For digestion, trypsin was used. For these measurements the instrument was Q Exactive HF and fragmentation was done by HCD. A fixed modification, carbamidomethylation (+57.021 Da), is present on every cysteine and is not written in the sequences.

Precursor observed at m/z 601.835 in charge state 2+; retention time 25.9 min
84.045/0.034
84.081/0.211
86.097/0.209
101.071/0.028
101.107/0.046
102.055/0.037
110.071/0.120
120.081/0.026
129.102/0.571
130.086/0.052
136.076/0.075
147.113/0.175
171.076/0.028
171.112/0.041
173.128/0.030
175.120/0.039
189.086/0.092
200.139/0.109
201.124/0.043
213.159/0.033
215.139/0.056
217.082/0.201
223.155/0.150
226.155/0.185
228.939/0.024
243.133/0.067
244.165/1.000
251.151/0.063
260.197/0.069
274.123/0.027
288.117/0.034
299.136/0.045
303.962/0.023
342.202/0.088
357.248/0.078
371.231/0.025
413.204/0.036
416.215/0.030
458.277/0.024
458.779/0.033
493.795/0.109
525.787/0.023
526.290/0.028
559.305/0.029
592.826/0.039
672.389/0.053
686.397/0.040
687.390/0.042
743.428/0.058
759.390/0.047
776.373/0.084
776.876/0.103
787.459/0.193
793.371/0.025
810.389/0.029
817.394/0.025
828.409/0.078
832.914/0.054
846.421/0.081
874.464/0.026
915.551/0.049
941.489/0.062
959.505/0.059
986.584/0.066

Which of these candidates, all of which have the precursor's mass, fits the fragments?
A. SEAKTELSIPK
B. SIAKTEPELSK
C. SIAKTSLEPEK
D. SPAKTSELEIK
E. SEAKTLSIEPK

Option A: SEAKTELSIPK. Matched b and y fragment ions: 15 for A, 3 for B, 3 for C, 2 for D and 12 for E.

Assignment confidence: 99%
Interpreted peaks: y1 = 147.113 | y2 = 244.165 | y3 = 357.248 | y6 = 686.397 | y7 = 787.459 | y8 = 915.551 | y8^2+ = 458.277 | y9 = 986.584 | y9^2+ = 493.795 | b2 = 217.082 | b3 = 288.117 | b4 = 416.215 | b7 = 759.390 | b8 = 846.421 | b9 = 959.505 | y1-H2O = 129.102 | y1-NH3 = 130.086 | y2-H2O = 226.155 | b8-H2O = 828.409 | b9-H2O = 941.489 | a2 = 189.086 | precursor-H2O^2+ = 592.826 | int. LS-CO = 173.128 | int. AK = 200.139 | int. LS = 201.124 | int. EL-CO = 215.139 | int. EL = 243.133 | imm(E-H2O) = 84.045 | imm(K-NH3) = 84.081 | imm(L/I) = 86.097 | imm(K) = 101.107 | imm(E) = 102.055